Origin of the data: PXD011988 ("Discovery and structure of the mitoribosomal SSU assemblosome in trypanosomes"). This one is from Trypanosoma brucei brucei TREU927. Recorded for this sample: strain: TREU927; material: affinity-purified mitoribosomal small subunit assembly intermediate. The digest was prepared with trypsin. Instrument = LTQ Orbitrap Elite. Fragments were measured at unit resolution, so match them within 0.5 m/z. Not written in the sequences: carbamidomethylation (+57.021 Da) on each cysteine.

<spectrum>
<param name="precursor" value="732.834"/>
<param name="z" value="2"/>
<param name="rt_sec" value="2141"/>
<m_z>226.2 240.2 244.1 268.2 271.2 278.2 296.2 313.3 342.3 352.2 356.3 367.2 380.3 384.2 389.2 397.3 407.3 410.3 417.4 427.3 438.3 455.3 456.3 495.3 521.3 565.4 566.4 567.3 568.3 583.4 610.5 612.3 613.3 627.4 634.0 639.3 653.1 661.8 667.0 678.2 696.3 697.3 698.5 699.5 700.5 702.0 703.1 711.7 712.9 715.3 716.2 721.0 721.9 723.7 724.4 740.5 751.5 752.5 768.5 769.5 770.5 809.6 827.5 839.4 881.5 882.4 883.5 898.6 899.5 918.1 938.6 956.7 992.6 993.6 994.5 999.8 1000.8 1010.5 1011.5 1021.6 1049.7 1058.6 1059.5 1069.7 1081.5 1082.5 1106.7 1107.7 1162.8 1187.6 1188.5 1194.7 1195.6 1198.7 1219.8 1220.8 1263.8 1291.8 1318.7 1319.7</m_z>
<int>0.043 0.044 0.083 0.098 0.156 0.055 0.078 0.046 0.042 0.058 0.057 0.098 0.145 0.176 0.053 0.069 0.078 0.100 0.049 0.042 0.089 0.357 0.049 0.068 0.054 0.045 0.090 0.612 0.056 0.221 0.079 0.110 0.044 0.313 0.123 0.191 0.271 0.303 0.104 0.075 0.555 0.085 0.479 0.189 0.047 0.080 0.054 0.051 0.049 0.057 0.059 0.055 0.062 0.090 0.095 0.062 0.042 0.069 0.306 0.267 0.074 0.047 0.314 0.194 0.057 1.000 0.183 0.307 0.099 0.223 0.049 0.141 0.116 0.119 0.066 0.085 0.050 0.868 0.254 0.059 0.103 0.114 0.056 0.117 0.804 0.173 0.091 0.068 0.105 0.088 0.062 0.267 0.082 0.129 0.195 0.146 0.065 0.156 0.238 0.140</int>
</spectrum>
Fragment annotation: y_2 +MK 278.2, y_3 +E 407.3, y_4 +C 567.3, y_5 +E 696.3, y_6 +W 882.4, y_7 +Q 1010.5, y_8 +A 1081.5, y_9 +L 1194.7, y_10^2+ +Q 661.8, b_3 +AAQ 271.2, b_4 +L 384.2, b_5 +A 455.3, b_6 +Q 583.4, b_8 +WE 898.6, b_9 +C 1058.6, b_10 +E 1187.6, b_11 +M 1318.7, y_3-18 389.2, y_5-18 678.2, b_4-17 367.2, b_5-17 438.3, b_6-18 565.4, b_6-17 566.4, b_7-18 751.5, b_7-17 752.5, b_8-17 881.5, a_4 356.3, a_5 427.3, b_5 isotope 456.3, y_4 isotope 568.3, y_5 isotope 697.3, y_6 isotope 883.5, b_8 isotope 899.5, y_7 isotope 1011.5, b_9 isotope 1059.5, y_8 isotope 1082.5, b_10 isotope 1188.5, y_9 isotope 1195.6, b_11 isotope 1319.7
Leading candidate: AAQLAQWECEMK
Estimated probability: 99%
Other contenders: none close
PTMs: only the fixed ones; Molecular formula: C62H97N17O20S2; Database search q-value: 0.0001; Protein: Uncharacterized protein (Tb09.211.3000, Q38DK6); Residues: 85-96; Species: Trypanosoma brucei